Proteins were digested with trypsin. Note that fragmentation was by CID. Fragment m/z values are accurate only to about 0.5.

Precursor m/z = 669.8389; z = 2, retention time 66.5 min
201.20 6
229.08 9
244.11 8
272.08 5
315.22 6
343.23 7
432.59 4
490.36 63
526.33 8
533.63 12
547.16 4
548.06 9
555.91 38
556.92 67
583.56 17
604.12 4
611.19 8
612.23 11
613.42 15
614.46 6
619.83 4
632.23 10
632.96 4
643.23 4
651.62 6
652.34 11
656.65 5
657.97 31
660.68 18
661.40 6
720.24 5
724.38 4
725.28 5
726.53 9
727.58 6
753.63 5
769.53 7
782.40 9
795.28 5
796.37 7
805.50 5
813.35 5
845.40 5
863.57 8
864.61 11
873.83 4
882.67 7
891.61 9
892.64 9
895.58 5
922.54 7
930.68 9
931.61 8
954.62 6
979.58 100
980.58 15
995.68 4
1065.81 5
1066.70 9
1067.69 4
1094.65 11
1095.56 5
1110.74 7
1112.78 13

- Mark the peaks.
  y8	979.58
y8 2+	490.36
y9 2+	555.91
parent-H2O 2+	660.68
y8 isotope	980.58
y10 2+	612.23
y7-H2O	864.61
b2	229.08
y4	526.33
y7	882.67
y9	1110.74
b7-NH3	796.37
a8	922.54
a2	201.20
b7-H2O	795.28
b7	813.35
y6	753.63

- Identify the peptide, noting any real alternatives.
  DLMPENLHEIK
ID confidence: 99%